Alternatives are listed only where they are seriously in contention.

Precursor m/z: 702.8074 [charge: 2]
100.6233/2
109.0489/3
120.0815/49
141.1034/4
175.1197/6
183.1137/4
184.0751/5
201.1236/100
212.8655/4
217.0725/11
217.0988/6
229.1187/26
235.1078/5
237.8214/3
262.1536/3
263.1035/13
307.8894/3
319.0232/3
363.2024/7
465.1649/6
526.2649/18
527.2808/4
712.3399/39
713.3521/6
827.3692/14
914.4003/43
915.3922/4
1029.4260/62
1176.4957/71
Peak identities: 201.12 is a2 | 1176.50 is y9 | 1029.43 is y8 | 120.08 is immonium F | 914.40 is y7 | 712.34 is y5 | 229.12 is b2 | 526.26 is y4 | 827.37 is y6 | 263.10 is int. FD | 363.20 is y3 | 175.12 is y1 | 465.16 is int. FDSD | 235.11 is int. FD-CO | 262.15 is y2
Peptide candidates:
1) DIFDSDWYTSR - very strong
Chemical formula: C63H85N15O22 | Monoisotopic mass: 1403.5994 Da | Matched intensity: 88% | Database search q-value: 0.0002 | Protein: Rho-related BTB domain-containing protein 3 (RHOBTB3, O94955) | Residues: 77-87 | Taxon: Homo sapiens | Measured neutral mass: 1403.600 Da | Residues the ladder does not order: D1-I2

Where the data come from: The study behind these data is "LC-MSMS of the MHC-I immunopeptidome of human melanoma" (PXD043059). This sample is of Homo sapiens origin. The sample: extract: MHC class I immunoprecipitated peptides. No protease step here; the peptides were measured undigested. Tandem mass spectra were obtained on orbitrap.